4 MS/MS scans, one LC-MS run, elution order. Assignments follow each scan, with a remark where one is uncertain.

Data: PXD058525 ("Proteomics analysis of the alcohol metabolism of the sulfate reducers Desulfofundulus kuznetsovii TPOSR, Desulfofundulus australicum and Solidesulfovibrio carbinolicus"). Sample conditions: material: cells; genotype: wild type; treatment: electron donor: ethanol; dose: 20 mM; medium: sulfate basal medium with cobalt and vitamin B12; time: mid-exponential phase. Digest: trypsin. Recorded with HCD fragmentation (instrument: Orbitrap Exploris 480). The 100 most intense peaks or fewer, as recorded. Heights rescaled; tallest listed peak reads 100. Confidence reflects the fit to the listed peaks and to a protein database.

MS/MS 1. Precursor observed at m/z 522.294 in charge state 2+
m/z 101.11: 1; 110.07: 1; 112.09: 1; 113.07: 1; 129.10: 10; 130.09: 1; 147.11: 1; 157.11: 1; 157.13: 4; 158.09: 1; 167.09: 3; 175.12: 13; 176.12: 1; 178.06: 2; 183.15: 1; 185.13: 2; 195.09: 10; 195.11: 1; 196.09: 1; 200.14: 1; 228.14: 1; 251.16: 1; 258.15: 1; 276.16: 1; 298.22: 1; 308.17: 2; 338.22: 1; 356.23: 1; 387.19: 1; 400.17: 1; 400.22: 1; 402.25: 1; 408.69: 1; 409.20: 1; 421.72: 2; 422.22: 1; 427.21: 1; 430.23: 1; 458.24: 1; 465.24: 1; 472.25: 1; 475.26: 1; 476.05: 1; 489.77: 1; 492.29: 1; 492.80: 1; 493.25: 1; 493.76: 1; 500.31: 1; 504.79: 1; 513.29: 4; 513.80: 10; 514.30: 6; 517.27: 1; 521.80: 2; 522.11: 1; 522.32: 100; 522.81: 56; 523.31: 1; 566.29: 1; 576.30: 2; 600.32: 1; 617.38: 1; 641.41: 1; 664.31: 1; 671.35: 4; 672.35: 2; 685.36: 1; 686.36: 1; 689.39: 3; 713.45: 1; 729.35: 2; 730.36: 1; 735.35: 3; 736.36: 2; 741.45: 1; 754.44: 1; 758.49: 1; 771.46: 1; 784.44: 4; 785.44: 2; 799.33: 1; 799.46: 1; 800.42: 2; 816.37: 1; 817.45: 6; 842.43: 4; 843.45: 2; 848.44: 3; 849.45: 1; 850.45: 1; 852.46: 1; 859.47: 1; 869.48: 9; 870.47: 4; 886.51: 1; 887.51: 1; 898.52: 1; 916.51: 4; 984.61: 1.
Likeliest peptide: none found

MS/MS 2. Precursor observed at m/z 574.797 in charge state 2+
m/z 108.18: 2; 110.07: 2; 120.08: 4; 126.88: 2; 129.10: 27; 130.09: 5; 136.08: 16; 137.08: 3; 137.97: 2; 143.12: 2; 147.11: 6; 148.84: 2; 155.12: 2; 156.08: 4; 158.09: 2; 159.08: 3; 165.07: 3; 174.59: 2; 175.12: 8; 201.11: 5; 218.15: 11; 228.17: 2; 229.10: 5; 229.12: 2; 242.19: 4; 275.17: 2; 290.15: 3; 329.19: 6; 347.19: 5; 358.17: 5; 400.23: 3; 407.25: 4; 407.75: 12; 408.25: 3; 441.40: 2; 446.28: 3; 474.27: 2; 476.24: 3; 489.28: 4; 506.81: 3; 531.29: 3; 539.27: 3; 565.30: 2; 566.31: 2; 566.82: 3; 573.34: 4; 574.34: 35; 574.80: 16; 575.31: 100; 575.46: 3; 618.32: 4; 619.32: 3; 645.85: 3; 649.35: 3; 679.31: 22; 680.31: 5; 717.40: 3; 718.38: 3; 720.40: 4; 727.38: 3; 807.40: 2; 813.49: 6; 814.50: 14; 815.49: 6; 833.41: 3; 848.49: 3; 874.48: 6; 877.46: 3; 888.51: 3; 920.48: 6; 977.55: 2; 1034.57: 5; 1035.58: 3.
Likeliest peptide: no confident match

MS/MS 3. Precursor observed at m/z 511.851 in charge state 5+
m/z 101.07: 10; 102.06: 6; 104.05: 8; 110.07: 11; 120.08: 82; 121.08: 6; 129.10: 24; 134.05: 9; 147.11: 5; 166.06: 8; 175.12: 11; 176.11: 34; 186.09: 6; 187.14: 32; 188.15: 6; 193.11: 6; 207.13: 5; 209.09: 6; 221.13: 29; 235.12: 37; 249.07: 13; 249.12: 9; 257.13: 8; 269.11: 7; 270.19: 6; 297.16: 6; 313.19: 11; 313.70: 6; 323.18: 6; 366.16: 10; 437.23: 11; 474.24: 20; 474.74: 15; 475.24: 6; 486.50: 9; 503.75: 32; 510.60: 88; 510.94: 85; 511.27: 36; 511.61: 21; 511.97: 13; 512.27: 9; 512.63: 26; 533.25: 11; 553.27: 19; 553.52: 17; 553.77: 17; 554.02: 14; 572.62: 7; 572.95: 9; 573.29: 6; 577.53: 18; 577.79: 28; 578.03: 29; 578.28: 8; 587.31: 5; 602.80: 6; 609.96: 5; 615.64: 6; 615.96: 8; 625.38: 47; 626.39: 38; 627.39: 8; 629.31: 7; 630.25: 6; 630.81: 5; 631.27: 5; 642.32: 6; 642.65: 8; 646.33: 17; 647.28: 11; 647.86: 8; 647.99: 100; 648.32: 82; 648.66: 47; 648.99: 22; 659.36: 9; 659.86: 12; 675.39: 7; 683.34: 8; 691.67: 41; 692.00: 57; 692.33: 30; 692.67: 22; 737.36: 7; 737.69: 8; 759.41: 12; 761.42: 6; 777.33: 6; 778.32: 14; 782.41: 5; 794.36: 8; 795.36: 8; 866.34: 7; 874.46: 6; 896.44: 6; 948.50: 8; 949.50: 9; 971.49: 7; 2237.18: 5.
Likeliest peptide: FTPHMPEADLRSPESPYPRGDR
Probability: 0.95
Could also be: none
Modified residues: none; Elemental formula: C111H167N33O35S; Monoisotopic mass: 2554.2023 Da; Bond coverage: 9 of 21; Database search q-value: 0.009
Peak identities: y1 175.12 | y8(2+) 474.24 | y11(2+) 630.81 | y15(3+) 572.62 | y16(3+) 615.64 | y17(2+) 971.49 | y17(3+) 647.99 | y18(3+) 691.67 | y19(3+) 737.36 | b2 249.12 | a2 221.13 | int(PHM) 366.16 | E immonium 102.06 | M immonium 104.05 | H immonium 110.07 | F immonium 120.08 | F immonium M+1 121.08 | y8(2+) M+1 474.74 | y8(2+) M+2 475.24 | y15(3+) M+1 572.95 | y17(3+) M+1 648.32 | y17(3+) M+2 648.66 | y17(3+) M+3 648.99 | y18(3+) M+1 692.00 | y18(3+) M+2 692.33 | y18(3+) M+3 692.67 | y19(3+) M+1 737.69

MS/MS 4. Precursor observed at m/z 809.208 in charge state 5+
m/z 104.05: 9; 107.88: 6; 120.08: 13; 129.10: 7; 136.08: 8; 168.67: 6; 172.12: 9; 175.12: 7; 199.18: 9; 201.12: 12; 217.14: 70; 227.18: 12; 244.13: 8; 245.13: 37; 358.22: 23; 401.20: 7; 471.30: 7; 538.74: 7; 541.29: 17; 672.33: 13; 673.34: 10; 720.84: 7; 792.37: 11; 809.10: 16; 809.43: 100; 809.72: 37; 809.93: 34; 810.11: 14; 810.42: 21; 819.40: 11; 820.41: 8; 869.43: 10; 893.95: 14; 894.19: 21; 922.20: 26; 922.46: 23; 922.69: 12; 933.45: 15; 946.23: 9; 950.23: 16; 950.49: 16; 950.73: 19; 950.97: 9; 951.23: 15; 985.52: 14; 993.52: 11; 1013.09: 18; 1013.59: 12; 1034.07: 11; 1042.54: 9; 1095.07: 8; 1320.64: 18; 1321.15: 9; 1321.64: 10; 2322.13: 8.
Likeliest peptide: MIILVDDEDRENEGDLTVAAEKVTPEIINFMATHGR
Probability: 0.90
Could also be: none
Modified residues: none; Elemental formula: C173H281N47O60S2; Monoisotopic mass: 4040.9823 Da; Bond coverage: 8 of 35; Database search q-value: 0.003
Peak identities: y1 175.12 | y5 541.29 | y6 672.33 | y7 819.40 | y8 933.45 | b2 245.13 | b3 358.22 | b4 471.30 | y7-H2O(2+) 401.20 | b24-NH3(2+) 1320.64 | a2 217.14 | int(II-CO) 199.18 | int(TV) 201.12 | int(II) 227.18 | M immonium 104.05 | F immonium 120.08 | b24-NH3(2+) M+1 1321.15 | b24-NH3(2+) M+2 1321.64